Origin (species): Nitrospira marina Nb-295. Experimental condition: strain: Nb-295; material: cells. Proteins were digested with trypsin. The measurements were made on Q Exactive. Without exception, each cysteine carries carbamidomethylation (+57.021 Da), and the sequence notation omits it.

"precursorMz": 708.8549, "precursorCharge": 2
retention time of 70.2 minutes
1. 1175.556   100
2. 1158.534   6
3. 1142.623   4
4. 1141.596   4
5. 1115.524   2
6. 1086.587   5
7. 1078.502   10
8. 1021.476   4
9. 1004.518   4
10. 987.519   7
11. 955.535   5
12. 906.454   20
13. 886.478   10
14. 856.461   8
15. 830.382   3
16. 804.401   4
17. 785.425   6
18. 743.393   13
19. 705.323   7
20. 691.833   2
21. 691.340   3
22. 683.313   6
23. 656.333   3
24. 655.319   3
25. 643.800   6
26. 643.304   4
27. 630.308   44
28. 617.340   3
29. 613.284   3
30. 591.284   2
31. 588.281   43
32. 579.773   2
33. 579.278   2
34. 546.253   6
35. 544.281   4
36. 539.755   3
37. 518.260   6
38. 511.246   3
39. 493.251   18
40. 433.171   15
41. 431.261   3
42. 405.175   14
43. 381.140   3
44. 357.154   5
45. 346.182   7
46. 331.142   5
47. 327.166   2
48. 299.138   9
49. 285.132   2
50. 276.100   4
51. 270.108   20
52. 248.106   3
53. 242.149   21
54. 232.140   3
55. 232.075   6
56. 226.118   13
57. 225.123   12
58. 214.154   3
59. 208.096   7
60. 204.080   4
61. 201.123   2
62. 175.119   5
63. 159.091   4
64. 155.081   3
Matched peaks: {"155.081": "PG internal", "175.119": "y1", "214.154": "a2", "225.123": "b2-NH3", "226.118": "QP internal", "232.140": "y2", "242.149": "b2", "270.108": "PGD internal", "285.132": "HF internal", "346.182": "y3", "433.171": "PGDY internal", "493.251": "y4", "511.246": "b5", "539.755": "y9^2", "546.253": "PGDYI internal", "579.278": "y10-H2O^2", "579.773": "y10-NH3^2", "588.281": "y10^2", "613.284": "y5-NH3", "630.308": "y5", "643.304": "y11-H2O^2", "643.800": "y11-NH3^2", "683.313": "PGDYIH internal", "743.393": "y6", "906.454": "y7", "1021.476": "y8", "1078.502": "y9", "1158.534": "y10-NH3", "1175.556": "y10"}
Possible peptides:
  LQPGDYIHFNGR (prob. 99%)
Formula: C64H93N19O18
Precursor error: +0.5 ppm
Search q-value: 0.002
Order taken from the database: L1-Q2